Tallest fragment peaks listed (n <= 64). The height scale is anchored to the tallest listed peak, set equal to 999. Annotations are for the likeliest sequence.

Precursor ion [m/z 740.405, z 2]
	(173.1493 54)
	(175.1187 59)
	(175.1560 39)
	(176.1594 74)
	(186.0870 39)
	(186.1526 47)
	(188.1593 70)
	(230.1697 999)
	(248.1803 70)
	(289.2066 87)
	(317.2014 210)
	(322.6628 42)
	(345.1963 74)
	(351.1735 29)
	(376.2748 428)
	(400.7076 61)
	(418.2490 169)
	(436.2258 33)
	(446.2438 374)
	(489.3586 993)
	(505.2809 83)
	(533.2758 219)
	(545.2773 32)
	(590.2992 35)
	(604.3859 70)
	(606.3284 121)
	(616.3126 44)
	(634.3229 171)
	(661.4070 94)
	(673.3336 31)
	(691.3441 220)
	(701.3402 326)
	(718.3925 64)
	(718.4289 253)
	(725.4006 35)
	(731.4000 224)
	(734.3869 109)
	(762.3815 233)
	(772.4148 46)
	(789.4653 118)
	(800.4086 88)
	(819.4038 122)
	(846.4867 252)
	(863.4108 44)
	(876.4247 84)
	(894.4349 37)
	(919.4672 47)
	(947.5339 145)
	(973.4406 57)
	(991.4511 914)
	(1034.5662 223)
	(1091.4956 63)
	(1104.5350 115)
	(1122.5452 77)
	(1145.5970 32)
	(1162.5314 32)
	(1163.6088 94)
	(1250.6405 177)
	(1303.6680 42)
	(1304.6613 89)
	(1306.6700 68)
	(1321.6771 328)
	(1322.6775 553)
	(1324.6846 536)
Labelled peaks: 186.09 (GAG internal), 230.17 (whole tag), 289.21 (a1), 317.20 (b1), 376.27 (y1), 418.25 (a2), 446.24 (b2), 489.36 (y2), 505.28 (a3), 533.28 (b3), 604.39 (y3), 606.33 (a4), 616.31 (b4-H2O), 634.32 (b4), 661.41 (y4), 673.33 (b5-H2O), 691.34 (b5), 718.43 (y5), 731.40 (precursor-H2O^2), 734.39 (a6), 762.38 (b6), 789.47 (y6), 819.40 (b7), 846.49 (y7), 876.42 (b8), 947.53 (y8), 973.44 (b9-H2O), 991.45 (b9), 1034.57 (y9), 1104.54 (b10), 1145.60 (y10-H2O), 1163.61 (y10)
Interpretation: [TMT6plex]-SESTGAGGDLK[TMT6plex] (0.99)
PTMs: a TMT 6/10/11-plex tag on the N-terminus and a TMT 6/10/11-plex tag on K11 | Elemental formula: C56[13C]8H108N14[15N]2O23 | Theoretical neutral mass: 1478.7982 Da | Cleavages seen: 10 of 10 | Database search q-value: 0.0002 | Source protein: Transcription initiation factor TFIID subunit 9 (Taf9, Q27272) | Location: 214-224 | Species: Drosophila melanogaster | Observed mass: 1478.795 Da | Order not shown by the fragments: none

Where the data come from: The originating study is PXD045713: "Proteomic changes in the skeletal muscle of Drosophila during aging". Biological source: Drosophila melanogaster. Recorded for this sample: run type: fraction series; strain: w1118; material: thorax (skeletal muscle), male; mixed conditions: age 1 week and 8 weeks; fraction: 2. Protease used: trypsin. Fragment spectra were generated by HCD and measured on Orbitrap Fusion.